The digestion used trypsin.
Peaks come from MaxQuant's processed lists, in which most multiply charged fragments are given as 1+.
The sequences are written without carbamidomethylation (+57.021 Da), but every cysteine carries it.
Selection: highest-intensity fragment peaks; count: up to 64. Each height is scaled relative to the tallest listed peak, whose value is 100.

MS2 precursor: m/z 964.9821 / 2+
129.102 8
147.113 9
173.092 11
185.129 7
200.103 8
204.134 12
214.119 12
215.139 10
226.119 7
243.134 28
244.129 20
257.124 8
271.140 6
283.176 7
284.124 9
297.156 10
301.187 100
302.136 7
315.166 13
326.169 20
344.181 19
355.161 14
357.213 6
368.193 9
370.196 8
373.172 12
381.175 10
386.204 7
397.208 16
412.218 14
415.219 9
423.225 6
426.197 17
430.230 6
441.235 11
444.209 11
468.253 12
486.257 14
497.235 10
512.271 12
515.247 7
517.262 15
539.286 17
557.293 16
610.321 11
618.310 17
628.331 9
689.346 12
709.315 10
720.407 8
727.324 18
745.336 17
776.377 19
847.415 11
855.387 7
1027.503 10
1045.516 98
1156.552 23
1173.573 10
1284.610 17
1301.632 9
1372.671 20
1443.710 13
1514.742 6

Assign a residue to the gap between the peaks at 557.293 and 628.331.
For a gap of 71.038, the match is alanine (A), with residue mass 71.037.

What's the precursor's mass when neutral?
Subtract 1.00728 from the m/z and multiply the result by 2: 1927.950 Da.

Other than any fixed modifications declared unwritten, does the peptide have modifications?
No modification to report.

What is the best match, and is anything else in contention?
{"LETAAAAQQPTASATSEPGK": "99%"}

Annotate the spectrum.
y1-H2O: 129.102
y1: 147.113
internal-TA: 173.092
internal-AQ: 200.103
y2: 204.134
internal-AAA: 214.119
a2: 215.139
internal-QP: 226.119
b2: 243.134
internal-TAA: 244.129
internal-QQ: 257.124
internal-AAQ: 271.140
y3-H2O: 283.176
internal-EPG: 284.124
y3: 301.187
internal-ETA: 302.136
internal-TAAA: 315.166
b3-H2O: 326.169
b3: 344.181
internal-ETAA: 373.172
b4-H2O: 397.208
y4-H2O: 412.218
b4: 415.219
y4: 430.230
b5: 486.257
y5: 517.262
b6-H2O: 539.286
b6: 557.293
b7-H2O: 610.321
y6: 618.310
b7: 628.331
y7: 689.346
y8: 776.377
y9: 847.415
y11-H2O: 1027.503
y11: 1045.516
y12-NH3: 1156.552
y12: 1173.573
y13-NH3: 1284.610
y13: 1301.632
y14: 1372.671
y15: 1443.710
y16: 1514.742